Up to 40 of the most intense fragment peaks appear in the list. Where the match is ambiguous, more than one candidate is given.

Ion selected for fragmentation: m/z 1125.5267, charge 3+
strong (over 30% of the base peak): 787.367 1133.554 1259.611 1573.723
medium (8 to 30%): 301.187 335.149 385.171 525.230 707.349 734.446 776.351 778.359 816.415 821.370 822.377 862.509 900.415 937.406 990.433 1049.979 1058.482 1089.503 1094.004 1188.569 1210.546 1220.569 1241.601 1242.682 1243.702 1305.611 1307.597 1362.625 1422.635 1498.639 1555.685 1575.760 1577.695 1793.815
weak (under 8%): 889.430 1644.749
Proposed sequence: SPSGSTSSGLEVVAPEGTSAPGGGPGTLDDSATIC(+57.02)R
Probability correct: 0.90
Modifications: carbamidomethylation on C35
Formula: C137H224N40O57S
Calculated monoisotopic mass: 3373.5580 Da
Matched intensity: 59%
Backbone bonds with an ion: 12 of 35
Source protein: Transcription intermediary factor 1-beta (TRIM28, Q13263)
Protein positions: 594-629
Protein's organism: Homo sapiens
Stretches of unproven order: S1-E11, P15-S19, P21-G23, P25-L28, S31-I34, C35-R36
Marked peaks: 335.149 -> y2 | 385.171 -> int PEGT | 707.349 -> y6 | 778.359 -> y16-18^2 | 787.367 -> y16^2 | 822.377 -> y7 | 937.406 -> y8 | 990.433 -> b11 | 1049.979 -> y22-17^2 | 1058.482 -> y22^2 | 1089.503 -> b12 | 1094.004 -> y23^2 | 1188.569 -> b13 | 1241.601 -> b14-18 | 1259.611 -> b14 | 1305.611 -> y12 | 1362.625 -> y13 | 1573.723 -> y16 | 1644.749 -> y17

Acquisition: Organism of origin: Homo sapiens. Conditions of this sample: run type: fraction series; material: cell lysate tryptic digest; method: 2D SCX-RP UHPLC-MS/MS, long gradients; fraction: SCX 10 mM salt step. Fragmentation mode: HCD.